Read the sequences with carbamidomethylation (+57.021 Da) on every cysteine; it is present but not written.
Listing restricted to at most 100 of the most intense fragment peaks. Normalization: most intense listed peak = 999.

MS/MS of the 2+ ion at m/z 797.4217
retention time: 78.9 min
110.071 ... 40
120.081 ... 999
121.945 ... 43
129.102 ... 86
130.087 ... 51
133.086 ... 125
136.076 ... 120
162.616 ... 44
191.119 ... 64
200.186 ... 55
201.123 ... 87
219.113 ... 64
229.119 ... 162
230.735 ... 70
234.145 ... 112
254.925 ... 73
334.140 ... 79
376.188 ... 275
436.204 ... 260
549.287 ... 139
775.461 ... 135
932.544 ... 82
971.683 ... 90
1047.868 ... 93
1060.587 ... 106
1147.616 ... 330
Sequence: LDFASEGVLLLSDSK [50%]; alternatively LDFASEGVLILSDSK [50%]
Peak labels under the best match:
120.081,imm. F
1147.616,y11
376.188,b3
436.204,y4
229.119,b2
549.287,y5
775.461,y7
234.145,y2
1060.587,y10
201.123,a2
129.102,y1-H2O
334.140,int(DFA)
191.119,int(FA-CO)
219.113,int(FA)
130.087,y1-NH3

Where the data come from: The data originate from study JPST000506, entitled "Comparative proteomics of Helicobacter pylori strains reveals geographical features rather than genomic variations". Sample conditions: organism: Helicobacter pylori. The protein sample was treated with trypsin for digestion.